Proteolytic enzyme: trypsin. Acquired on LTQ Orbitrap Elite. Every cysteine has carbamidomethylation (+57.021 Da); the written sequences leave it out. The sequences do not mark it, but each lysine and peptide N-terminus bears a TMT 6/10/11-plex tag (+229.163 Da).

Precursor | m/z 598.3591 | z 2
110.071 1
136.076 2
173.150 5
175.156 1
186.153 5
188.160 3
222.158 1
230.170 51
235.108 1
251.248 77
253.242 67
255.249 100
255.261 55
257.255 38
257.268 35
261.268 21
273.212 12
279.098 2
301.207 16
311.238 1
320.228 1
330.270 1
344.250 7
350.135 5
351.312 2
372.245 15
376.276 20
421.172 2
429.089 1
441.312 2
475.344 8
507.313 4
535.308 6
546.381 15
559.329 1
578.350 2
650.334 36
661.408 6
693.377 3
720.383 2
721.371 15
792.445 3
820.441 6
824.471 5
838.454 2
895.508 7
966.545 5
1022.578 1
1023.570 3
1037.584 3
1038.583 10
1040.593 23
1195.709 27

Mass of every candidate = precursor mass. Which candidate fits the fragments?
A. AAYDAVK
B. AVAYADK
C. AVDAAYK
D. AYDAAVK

AAYDAVK, listed as A.

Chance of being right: 99%
Fragment ions: 376.276 = y1, 475.344 = y2, 546.381 = y3, 661.408 = y4, 824.471 = y5, 895.508 = y6, 301.207 = b1, 372.245 = b2, 535.308 = b3, 650.334 = b4, 721.371 = b5, 820.441 = b6, 273.212 = a1, 344.250 = a2, 507.313 = a3, 693.377 = a5, 792.445 = a6, 1195.709 = precursor, 350.135 = int AYD, 421.172 = int AYDA, 136.076 = immonium Y, 230.170 = intact tag